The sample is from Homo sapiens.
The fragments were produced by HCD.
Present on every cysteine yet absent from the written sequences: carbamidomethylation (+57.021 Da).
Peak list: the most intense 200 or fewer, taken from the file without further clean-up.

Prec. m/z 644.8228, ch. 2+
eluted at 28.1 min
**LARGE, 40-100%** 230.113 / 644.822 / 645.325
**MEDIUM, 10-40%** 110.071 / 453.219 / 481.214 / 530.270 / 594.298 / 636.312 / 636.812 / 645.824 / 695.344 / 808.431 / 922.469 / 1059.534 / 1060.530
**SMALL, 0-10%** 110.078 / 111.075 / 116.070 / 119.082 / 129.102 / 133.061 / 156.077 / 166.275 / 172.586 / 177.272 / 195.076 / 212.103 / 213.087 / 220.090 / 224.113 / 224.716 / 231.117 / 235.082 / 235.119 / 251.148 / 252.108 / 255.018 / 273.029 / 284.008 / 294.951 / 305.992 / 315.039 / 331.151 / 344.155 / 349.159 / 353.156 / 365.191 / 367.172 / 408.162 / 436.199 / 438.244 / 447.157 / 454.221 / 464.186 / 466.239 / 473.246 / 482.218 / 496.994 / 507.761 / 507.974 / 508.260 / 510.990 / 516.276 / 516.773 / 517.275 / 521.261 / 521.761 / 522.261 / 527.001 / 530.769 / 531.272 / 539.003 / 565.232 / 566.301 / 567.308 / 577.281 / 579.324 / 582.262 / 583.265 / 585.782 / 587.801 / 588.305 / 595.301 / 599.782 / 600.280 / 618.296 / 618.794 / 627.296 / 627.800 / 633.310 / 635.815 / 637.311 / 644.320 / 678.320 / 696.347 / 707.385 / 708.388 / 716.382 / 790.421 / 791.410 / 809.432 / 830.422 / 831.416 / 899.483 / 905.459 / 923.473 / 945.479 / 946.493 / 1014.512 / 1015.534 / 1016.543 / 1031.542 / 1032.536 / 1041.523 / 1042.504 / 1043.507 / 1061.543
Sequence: TQNHILTNHPN
Confidence in the match: very high
Modifications: none
Chemical formula: C54H85N19O18
Calculated mass: 1287.6320 Da
Matched intensity: 84%
Protein: E3 ubiquitin-protein ligase UBR4 (UBR4, Q5T4S7)
Organism: Homo sapiens
Residues whose order the peaks leave open: T1-Q2
What each peak is:
230.113: b2
644.822: p^2
645.325: p^2 isotope
1059.534: b9
636.312: p-NH3^2
695.344: y6
594.298: b5
481.214: b4
1060.530: b9 isotope
636.812: p-NH3^2 isotope
110.071: immonium H
530.270: b9^2
645.824: p^2 2nd isotope
808.431: b7
922.469: b8
453.219: a4
1042.504: b9-NH3
530.769: b9^2 isotope
231.117: b2 isotope
582.262: y5
213.087: b2-NH3
696.347: y6 isotope
707.385: b6
809.432: b7 isotope
945.479: y8
1031.542: a9
252.108: int NH
566.301: a5
923.473: b8 isotope
473.246: y8^2
595.301: b5 isotope
637.311: p-NH3^2 2nd isotope
1043.507: b9-NH3 isotope
367.172: y3
482.218: b4 isotope
353.156: int TNH
1061.543: b9 2nd isotope
790.421: b7-H2O
635.815: p-H2O^2
224.113: int NH-CO
466.239: int LTNH
133.061: y1
1041.523: b9-H2O
365.191: int NHI
521.761: b9-NH3^2
1032.536: a9 isotope
791.410: b7-NH3
344.155: b3
678.320: y6-NH3
454.221: a4 isotope
531.272: b9^2 2nd isotope
235.119: int HP
567.308: a5 isotope
349.159: y3-H2O
565.232: y5-NH3
708.388: b6 isotope
212.103: b2-H2O
583.265: y5 isotope
521.261: b9-H2O^2
585.782: y10-NH3^2
464.186: b4-NH3
251.148: int HI
111.075: immonium H isotope